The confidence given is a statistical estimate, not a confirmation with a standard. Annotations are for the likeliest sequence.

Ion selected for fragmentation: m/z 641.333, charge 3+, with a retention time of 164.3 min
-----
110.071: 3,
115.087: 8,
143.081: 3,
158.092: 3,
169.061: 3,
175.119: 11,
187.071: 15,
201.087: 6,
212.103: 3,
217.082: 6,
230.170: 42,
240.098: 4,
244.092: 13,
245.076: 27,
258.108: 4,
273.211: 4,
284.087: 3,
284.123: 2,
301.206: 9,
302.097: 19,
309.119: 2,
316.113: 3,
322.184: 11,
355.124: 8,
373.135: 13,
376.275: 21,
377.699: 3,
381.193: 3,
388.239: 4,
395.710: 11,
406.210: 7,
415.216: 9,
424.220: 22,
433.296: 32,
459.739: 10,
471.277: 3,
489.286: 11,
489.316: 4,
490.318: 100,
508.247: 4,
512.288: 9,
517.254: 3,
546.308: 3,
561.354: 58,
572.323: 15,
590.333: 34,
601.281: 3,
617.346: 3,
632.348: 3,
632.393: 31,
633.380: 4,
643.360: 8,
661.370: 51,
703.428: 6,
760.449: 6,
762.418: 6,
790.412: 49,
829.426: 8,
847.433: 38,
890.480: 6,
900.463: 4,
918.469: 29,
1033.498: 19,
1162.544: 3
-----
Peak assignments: y3 (490.32); y4 (561.35); b5 (661.37); b6 (790.41); cleaved tag (230.17); b7 (847.43); b4 (590.33); y2 (433.30); y5 (632.39); b8 (918.47); internal-DE (245.08); y1 (376.28); internal-DEG (302.10); b9 (1033.50); b4-H2O (572.32); internal-EG (187.07); internal-GAD (244.09); internal-EGAD (373.14); b3 (489.29); b1 (301.21); internal-AA-CO (115.09); b7-H2O (829.43); b5-H2O (643.36); a6 (762.42); internal-DE-CO (217.08); a8 (890.48); internal-AE (201.09); y7 (760.45); y6 (703.43); b8-H2O (900.46); b2 (388.24); a5 (633.38); a1 (273.21); internal-AEG-H2O (240.10); internal-AEG (258.11); internal-DEG-H2O (284.09); b3-H2O (471.28); internal-EG-H2O (169.06); internal-ADE (316.11); b10 (1162.54); internal-AA (143.08)
Matches: {"(tmt)-ASTTAEGADEGAAAGGK(tmt)": 0.99}
PTMs: a TMT 6/10/11-plex tag on the N-terminus and a TMT 6/10/11-plex tag on K17; Share of listed intensity explained: 84%; Backbone bonds with an ion: 16 of 16; Organism: Chlamydomonas reinhardtii

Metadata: Organism: Chlamydomonas reinhardtii. Recorded for this sample: method: TMT 6-plex, Q Exactive Plus. Digestion: trypsin. Fragment ions were generated by HCD.